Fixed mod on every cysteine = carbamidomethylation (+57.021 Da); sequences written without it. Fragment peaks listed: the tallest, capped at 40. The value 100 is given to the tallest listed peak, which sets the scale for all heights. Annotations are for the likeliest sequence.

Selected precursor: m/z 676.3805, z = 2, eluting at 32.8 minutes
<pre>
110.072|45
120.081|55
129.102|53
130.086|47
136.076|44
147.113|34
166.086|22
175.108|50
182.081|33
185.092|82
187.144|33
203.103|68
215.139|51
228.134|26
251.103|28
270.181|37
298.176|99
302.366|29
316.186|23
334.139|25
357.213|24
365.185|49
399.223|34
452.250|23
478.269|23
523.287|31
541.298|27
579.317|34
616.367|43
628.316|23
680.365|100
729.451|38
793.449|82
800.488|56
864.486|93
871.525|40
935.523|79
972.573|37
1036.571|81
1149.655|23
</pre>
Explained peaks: 129.102 -> y1-H2O, 130.086 -> y1-NH3, 147.113 -> y1, 175.108 -> a2, 185.092 -> b2-H2O, 187.144 -> internal-TL-CO, 203.103 -> b2, 215.139 -> internal-TL, 298.176 -> b3-H2O, 316.186 -> b3, 357.213 -> internal-LTAA, 365.185 -> y3, 399.223 -> b4-H2O, 478.269 -> y4, 541.298 -> b6-H2O, 579.317 -> y5, 616.367 -> y6-CH4SO, 680.365 -> y6, 729.451 -> y7-CH4SO, 793.449 -> y7, 800.488 -> y8-CH4SO, 864.486 -> y8, 871.525 -> y9-CH4SO, 935.523 -> y9, 972.573 -> y10-CH4SO, 1036.571 -> y10, 1149.655 -> y11
First choice: TTLTAAITTIM[Oxidation]AK
ID confidence: almost certain
Modified residues: oxidation on M11
Calculated monoisotopic mass: 1350.7429 Da
Bonds covered: 10 of 12
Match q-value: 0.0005
Precursor neutral mass: 1350.746 Da

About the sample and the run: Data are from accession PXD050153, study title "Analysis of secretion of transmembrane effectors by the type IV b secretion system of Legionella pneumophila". Taxonomy: Legionella pneumophila. Proteolytic enzyme: trypsin. MS/MS on Q Exactive, fragmentation by HCD.